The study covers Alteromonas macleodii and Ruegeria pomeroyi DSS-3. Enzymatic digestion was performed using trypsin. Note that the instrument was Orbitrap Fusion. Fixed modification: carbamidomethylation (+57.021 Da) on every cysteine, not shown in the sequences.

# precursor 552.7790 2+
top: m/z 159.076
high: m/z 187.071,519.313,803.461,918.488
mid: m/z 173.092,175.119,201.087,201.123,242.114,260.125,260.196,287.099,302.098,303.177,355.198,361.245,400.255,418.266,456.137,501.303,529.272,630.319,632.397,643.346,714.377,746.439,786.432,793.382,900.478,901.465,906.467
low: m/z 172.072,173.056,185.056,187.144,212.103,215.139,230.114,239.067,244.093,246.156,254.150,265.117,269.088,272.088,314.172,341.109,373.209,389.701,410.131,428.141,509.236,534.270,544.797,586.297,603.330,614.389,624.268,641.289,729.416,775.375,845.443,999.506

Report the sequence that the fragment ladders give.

For precursor m/z 552.7790 and charge 2+: neutral mass 1103.543 Da.

y ions, from the C-terminus, starting at water plus a proton (19.018):
y2 260.196: +241.178 = possibly K + L/I (order not shown)
y3 361.245: +101.049 = T
y4 418.266: +57.021 = G
y5 519.313: +101.047 = T
y6 632.397: +113.084 = L/I
y7 746.439: +114.042 = N
y8 803.461: +57.022 = G
y9 918.488: +115.027 = D
Spacing between the final y ion and MH+: 186.06 = possibly W, or A + D, or E + G (order not shown)

b series, read from the N-terminus, beginning at a proton (1.007):
b 187.071: +186.064 = possibly W, or A + D, or E + G (order not shown)
b 302.098: +115.027 = D

Sequence with mass gaps: <186.064>DGNLTGT<241.178>. Any L could be I.

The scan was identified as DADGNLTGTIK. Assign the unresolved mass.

186.064 Da is DA, whose residues add up to 186.064.
241.178 Da is IK, whose residues add up to 241.179.
Peptide mass: 1103.546 Da (calculated).

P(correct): 99%
Fragment annotation:
159.076: a2
172.072: int. GN
173.056: int. DG
187.071: b2
187.144: int. LT-CO
215.139: int. LT
242.114: int. TGT-H2O
244.093: int. ADG
260.125: int. TGT
260.196: y2
287.099: int. DGN
302.098: b3
341.109: b4-H2O
361.245: y3
373.209: int. LTGT
400.255: y4-H2O
418.266: y4
456.137: b5-NH3
501.303: y5-H2O
519.313: y5
614.389: y6-H2O
632.397: y6
729.416: y7-NH3
746.439: y7
786.432: y8-NH3
803.461: y8
900.478: y9-H2O
901.465: y9-NH3
918.488: y9